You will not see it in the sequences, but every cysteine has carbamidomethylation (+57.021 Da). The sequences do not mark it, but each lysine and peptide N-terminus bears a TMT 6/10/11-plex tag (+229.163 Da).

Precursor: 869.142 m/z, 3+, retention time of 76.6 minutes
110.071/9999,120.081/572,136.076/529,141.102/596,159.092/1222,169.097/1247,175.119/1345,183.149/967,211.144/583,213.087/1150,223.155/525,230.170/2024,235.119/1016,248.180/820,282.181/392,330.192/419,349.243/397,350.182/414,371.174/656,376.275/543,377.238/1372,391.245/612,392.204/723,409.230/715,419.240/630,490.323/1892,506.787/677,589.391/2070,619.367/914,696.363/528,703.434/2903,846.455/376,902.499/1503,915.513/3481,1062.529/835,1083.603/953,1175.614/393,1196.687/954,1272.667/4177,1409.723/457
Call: FLVNPDPALHPICPWPLPHR - firm
Calculated monoisotopic mass: 2604.3990 Da | Matched intensity: 89% | Backbone bonds with an ion: 14 of 19 | Protein: Cystatin domain-containing protein (LOC109194353, A0A669BRP4) | Residues: 353-372 | Precursor neutral mass: 2604.404 Da | Order not shown by the fragments: P5-D6, P7-A8, P14-W15, P16-L17, P18-H19
Fragment ions: 175.119: y(1)+ | 409.230: y(3)+ | 619.367: y(5)+ | 902.499: y(7)+ | 1062.529: y(8)+ | 1175.614: y(9)+ | 1272.667: y(10)+ | 1409.723: y(11)+ | 377.238: b(1)+ | 490.323: b(2)+ | 589.391: b(3)+ | 703.434: b(4)+ | 915.513: b(6)+ | 1083.603: b(8)+ | 1196.687: b(9)+ | 392.204: y(3)-NH3+ | 349.243: a(1)+ | 141.102: internal-PA-CO | 169.097: internal-PA | 183.149: internal-PI-CO | 211.144: internal-PI | 213.087: internal-PD | 235.119: internal-HP | 282.181: internal-PAL | 371.174: internal-PIC | 419.240: internal-PALH | 110.071: Imm-H | 120.081: Imm-F | 159.092: Imm-W | 230.170: whole tag

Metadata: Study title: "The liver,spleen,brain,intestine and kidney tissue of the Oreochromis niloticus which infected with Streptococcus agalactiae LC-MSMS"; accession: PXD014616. Sample species: Oreochromis niloticus niloticus. The sample: fraction: 10. Cleaved with trypsin. Spectra were recorded on Q Exactive using HCD fragmentation.